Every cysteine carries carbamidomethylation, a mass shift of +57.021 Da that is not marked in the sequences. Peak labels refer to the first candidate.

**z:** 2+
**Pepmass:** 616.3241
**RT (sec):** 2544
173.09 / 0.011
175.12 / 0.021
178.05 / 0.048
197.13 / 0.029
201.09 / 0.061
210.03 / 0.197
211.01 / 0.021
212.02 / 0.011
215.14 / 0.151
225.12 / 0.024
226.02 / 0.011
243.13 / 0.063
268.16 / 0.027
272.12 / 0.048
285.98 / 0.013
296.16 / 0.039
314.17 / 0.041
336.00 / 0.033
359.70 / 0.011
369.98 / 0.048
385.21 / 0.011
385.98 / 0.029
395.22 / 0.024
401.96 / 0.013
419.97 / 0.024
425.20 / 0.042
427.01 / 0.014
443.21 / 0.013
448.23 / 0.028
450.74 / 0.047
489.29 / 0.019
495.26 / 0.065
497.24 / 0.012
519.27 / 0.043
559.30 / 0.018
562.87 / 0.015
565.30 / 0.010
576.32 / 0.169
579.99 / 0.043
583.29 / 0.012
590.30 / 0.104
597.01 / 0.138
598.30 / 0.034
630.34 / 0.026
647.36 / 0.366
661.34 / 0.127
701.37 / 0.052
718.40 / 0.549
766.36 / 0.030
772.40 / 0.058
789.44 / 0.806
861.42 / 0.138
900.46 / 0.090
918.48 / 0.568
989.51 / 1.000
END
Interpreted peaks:
- y3 +WRK, 489.29
- y4 +S, 576.32
- y5 +A, 647.36
- y6 +A, 718.40
- y6^2, 359.70
- y7 +A, 789.44
- y7^2, 395.22
- y8 +E, 918.48
- y9 +A, 989.51
- y9^2, 495.26
- b2 +EL, 243.13
- b3 +A, 314.17
- b4 +E, 443.21
- y4-NH3, 559.30
- y5-NH3, 630.34
- y6-NH3, 701.37
- y8-H2O, 900.46
- y8-H2O^2, 450.74
- b2-H2O, 225.12
- b3-H2O, 296.16
- b4-H2O, 425.20
- a2, 215.14
- int. AE-CO, 173.09
- int. AE, 201.09
- int. AEA, 272.12
Peptide: ELAEAAASWRK
Assignment confidence: near certain
Monoisotopic mass: 1230.6357 Da
Precursor mass error: -1.7 ppm
Backbone bonds with an ion: 7 of 10
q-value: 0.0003
Protein: Alpha-1,3/1,6-mannosyltransferase ALG2 (CHLRE_02g095147v5, A0A2K3E1V4)
Position in protein: 211-221
Observed mass: 1230.634 Da

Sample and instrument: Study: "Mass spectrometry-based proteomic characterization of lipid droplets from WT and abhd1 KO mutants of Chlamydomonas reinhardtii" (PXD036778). Source organism: Chlamydomonas reinhardtii. Sample details: material: isolated lipid droplets; treatment: nitrogen starvation; genotype: abhd1-1 knockout. Enzyme: trypsin. Tandem mass spectra were obtained on Q Exactive HF.